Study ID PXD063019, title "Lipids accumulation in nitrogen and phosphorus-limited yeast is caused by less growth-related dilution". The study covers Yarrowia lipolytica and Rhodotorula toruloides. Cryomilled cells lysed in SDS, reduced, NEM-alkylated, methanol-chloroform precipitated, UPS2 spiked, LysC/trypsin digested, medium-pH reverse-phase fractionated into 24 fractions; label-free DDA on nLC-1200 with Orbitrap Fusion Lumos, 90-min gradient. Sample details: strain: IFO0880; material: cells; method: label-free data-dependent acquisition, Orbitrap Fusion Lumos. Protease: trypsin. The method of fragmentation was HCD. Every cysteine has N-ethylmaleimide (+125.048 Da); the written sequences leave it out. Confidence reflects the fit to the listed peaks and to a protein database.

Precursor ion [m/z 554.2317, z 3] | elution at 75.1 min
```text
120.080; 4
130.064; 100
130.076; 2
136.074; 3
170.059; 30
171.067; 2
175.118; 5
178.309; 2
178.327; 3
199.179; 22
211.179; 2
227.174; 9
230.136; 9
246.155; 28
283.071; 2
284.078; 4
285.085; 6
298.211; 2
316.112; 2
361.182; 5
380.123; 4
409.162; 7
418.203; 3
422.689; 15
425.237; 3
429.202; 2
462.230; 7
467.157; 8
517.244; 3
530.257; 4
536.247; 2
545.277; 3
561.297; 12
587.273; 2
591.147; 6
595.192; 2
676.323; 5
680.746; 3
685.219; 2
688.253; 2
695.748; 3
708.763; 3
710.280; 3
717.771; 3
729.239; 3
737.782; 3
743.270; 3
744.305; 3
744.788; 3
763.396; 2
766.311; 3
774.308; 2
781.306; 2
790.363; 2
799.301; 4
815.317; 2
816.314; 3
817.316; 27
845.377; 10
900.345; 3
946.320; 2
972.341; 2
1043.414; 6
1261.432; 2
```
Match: ILADEFGWDVTDAR and an iron(III) ion in place of three protons (+52.911 Da), position not fixed by the fragments [0.90]
Neutral mass: 1659.673 Da
Annotation: 246.155 y2+, 199.179 a2+, 561.297 y5+, 227.174 b2+, 462.230 y4+, 361.182 y3+, 175.118 y1+, 120.080 Imm-F, 717.771 y12++, 729.239 y6+, 708.763 y12-H2O++, 316.112 int ADE, 774.308 y13++, 972.341 y8+, 298.211 b3+